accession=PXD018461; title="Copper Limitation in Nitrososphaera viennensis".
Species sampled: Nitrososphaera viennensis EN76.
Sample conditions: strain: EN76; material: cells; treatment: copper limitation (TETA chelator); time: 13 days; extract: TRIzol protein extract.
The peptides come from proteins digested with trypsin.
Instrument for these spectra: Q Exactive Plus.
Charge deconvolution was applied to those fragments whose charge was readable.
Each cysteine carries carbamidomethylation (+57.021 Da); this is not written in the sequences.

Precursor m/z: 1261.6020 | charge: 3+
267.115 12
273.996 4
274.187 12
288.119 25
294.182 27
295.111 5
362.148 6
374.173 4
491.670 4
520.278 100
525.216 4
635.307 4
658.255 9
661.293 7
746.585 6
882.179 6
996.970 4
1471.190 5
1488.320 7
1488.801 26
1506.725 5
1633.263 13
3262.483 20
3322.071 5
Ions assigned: 294.182 = y2 | 520.278 = y4 | 635.307 = y5 | 996.970 = y16(2+) | 1471.190 = y24(2+) | 1506.725 = y25(2+) | 295.111 = b2 | 658.255 = b5 | 525.216 = b4-H2O | 267.115 = a2 | 374.173 = int PEF
Top candidate: MYTFDIADKESTFQIPVEREVEWFSVDPEFK (0.90)
Mods: none
Calculated mass: 3781.7862 Da
Precursor error: -0.5 ppm
Explained intensity: 56%
Bond coverage: 8 of 30
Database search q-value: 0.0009
Observed mass: 3781.784 Da
Order not fixed by the main ion series: M1-Y2, T3-D5, D8-I15, P16-V26, P28-E29, F30-K31